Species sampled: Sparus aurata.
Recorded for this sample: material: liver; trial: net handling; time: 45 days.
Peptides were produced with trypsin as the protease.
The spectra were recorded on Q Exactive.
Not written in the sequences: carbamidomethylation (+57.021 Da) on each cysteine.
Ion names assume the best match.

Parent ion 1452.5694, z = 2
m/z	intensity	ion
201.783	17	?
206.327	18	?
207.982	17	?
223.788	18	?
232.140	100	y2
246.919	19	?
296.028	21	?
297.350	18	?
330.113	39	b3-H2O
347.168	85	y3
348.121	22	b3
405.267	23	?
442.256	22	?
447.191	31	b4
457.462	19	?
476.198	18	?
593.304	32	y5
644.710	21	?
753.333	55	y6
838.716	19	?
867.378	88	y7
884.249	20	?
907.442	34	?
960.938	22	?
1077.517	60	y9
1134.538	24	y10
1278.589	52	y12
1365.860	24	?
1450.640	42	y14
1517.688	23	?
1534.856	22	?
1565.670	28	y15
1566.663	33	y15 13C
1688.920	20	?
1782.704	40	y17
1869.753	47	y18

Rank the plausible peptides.
1. DTMVCGGGGAESGCN[Deamidated]GDSGGPLNCFVDGR: 99%